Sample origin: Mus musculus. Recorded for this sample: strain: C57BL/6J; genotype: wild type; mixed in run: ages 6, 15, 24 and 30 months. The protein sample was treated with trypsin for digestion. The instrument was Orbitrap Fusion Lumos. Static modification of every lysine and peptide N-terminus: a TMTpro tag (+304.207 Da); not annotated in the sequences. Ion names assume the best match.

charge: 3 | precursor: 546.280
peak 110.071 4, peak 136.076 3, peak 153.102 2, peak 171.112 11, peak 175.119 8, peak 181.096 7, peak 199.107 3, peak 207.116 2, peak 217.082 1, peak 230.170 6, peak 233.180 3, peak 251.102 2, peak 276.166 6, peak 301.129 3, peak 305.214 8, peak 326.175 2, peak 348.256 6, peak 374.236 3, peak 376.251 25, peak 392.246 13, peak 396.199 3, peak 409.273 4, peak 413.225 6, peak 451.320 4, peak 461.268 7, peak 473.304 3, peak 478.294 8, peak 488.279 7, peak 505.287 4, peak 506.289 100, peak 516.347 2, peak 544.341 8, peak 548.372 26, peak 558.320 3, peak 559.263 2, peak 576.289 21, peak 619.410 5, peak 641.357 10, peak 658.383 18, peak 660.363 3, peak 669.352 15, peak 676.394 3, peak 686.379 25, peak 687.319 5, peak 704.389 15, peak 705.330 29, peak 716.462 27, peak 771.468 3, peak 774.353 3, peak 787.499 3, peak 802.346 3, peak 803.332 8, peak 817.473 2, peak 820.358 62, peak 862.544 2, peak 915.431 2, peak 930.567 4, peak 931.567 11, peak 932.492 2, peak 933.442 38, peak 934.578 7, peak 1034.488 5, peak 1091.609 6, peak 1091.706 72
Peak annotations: 110.071 [Imm-H], 136.076 [Imm-Y], 171.112 [PT-CO internal], 175.119 [y1+], 181.096 [PT-H2O internal], 199.107 [PT internal], 207.116 [y3++], 276.166 [y2+], 301.129 [YH internal], 305.214 [intact tag], 392.246 [b1+], 396.199 [y3-NH3+], 413.225 [y3+], 478.294 [a2+], 488.279 [b2-H2O+], 506.289 [b2+], 559.263 [y4-NH3+], 576.289 [y4+], 676.394 [a4+], 686.379 [b4-H2O+], 687.319 [y5-H2O+], 704.389 [b4+], 705.330 [y5+], 802.346 [y6-H2O+], 803.332 [y6-NH3+], 817.473 [b5+], 820.358 [y6+], 915.431 [y7-H2O+], 932.492 [b6+], 933.442 [y7+], 1034.488 [y8+]
Top hit: SNPTLN(deam)EYHTR
Match probability: 0.99
Mods: deamidation on N6
Molecular formula: C64[13C]7H110N18[15N]2O24
Theoretical neutral mass: 1635.8177 Da
Protein match: Apolipoprotein A-I (Apoa1, Q00623)
Protein positions: 206-216
Organism: Mus musculus
Neutral mass: 1635.818 Da